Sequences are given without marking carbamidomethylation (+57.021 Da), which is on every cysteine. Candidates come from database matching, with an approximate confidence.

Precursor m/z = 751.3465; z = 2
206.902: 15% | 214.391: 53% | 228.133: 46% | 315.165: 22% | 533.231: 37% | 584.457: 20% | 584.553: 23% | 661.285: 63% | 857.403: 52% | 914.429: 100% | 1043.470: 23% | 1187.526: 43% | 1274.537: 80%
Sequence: GK(+42.01)SGSEGPVGAGEGDR
Certainty: fairly confident, 85%
Precursor mass error: -1.3 ppm
From protein: Zinc finger and BTB domain-containing protein 4 (ZBTB4, Q9P1Z0)
Observed mass: 1500.678 Da
Annotation:
b2+: 228.13
b3+: 315.17
y5+: 533.23
y7+: 661.29
y9+: 857.40
y10+: 914.43
y11+: 1043.47
y13+: 1187.53

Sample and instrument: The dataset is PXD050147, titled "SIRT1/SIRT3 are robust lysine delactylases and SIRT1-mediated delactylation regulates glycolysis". Sample source (organism): Homo sapiens. The study asks whether the sirtuins SIRT1 and SIRT3 remove lysine lactylation (Kla) and which proteins they target. Proteins from wild-type, SIRT1 knockout and SIRT3 knockout HepG2 cells were digested, and lactylated or acetylated peptides were enriched with pan-specific antibodies and quantified. Proteolysis was carried out with trypsin. The peptide ions were fragmented by HCD; the mass spectrometer was Q Exactive HF.